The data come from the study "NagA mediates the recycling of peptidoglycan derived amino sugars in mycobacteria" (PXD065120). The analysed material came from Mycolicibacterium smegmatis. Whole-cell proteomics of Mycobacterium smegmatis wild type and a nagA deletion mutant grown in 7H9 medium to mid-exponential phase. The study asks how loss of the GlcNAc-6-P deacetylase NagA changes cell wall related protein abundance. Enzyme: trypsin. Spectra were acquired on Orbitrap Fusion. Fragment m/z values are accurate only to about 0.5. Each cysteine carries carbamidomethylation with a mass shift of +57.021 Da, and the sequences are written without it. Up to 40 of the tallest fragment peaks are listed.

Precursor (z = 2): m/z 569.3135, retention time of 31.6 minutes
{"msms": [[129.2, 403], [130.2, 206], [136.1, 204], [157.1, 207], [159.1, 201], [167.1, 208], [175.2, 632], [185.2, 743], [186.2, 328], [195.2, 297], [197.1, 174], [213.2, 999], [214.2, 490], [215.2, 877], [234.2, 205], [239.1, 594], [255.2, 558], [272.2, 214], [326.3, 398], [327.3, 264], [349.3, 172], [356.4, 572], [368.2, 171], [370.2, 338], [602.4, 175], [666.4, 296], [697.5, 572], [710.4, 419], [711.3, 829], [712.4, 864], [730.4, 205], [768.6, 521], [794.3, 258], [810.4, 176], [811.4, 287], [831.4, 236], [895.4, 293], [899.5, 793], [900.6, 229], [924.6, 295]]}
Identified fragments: 157.1 -> y1-H2O, 175.2 -> y1, 239.1 -> b2, 349.3 -> y6++, 370.2 -> b3, 666.4 -> b6, 697.5 -> y6, 768.6 -> y7, 899.5 -> y8, 900.6 -> y8 M+1
Shortlist:
* THMAPQLLAR | 99%
Molecular formula: C49H84N16O13S | Theoretical neutral mass: 1136.6124 Da | Precursor error: -0.0 ppm | Explained intensity: 27% | Bonds covered: 5 of 9 | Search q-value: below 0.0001 | Organism: Mycolicibacterium smegmatis | Observed mass: 1136.612 Da | Order not fixed by the main ion series: T1-H2, P5-Q6, L7-A9